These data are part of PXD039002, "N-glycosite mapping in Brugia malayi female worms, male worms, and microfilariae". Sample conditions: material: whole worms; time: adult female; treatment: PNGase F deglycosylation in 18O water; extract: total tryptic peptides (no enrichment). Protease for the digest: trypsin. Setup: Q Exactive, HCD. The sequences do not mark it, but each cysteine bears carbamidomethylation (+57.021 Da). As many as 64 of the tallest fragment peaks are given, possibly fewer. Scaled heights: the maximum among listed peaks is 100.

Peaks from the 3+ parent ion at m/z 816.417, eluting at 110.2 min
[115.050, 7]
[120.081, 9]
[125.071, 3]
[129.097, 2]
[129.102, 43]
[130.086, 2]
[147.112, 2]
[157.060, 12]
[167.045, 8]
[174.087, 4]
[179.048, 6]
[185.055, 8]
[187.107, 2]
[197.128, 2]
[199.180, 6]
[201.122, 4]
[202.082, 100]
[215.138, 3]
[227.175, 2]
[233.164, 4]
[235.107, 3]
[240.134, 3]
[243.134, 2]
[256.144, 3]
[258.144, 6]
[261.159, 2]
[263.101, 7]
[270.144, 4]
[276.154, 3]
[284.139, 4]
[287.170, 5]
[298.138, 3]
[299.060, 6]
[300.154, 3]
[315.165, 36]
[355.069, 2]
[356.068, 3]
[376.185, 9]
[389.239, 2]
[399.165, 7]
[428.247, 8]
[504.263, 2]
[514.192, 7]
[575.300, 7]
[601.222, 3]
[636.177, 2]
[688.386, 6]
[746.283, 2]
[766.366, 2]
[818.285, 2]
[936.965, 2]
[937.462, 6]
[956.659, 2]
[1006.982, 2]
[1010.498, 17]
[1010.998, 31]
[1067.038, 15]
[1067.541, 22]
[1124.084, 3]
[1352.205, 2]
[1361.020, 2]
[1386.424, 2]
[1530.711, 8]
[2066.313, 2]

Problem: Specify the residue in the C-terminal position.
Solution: It is lysine (K).

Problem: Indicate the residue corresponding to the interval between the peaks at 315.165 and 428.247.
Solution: A gap of 113.082 fits leucine or isoleucine (L/I), residue mass 113.084.

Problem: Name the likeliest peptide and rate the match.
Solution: SNIIFDVKPWDDSIEIADIEK
Conf.: high, 99%

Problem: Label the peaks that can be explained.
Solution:
120.081 → Imm-F
129.102 → y1-H2O
130.086 → y1-NH3
147.112 → y1
174.087 → a2
185.055 → b2-NH3
199.180 → internal II-CO
201.122 → internal SI
202.082 → b2
215.138 → internal IE-CO
227.175 → internal II
233.164 → internal IF-CO
235.107 → internal FD-CO
243.134 → internal IE
256.144 → internal PW-CO
258.144 → y2-H2O
261.159 → internal IF
263.101 → internal FD
276.154 → y2
284.139 → internal PW
287.170 → a3
298.138 → b3-NH3
300.154 → internal IAD
315.165 → b3
376.185 → internal IFD
389.239 → y3
399.165 → internal PWD
428.247 → b4
504.263 → y4
514.192 → internal PWDD
575.300 → y5
601.222 → internal PWDDS
688.386 → y6
936.965 → b16(2+)
1010.498 → y17(2+)
1010.998 → y17(2+) isotope
1067.038 → y18(2+)
1067.541 → y18(2+) isotope
1530.711 → y13

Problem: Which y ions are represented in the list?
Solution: y1, y2, y3, y4, y5, y6, y13, y17 and y18.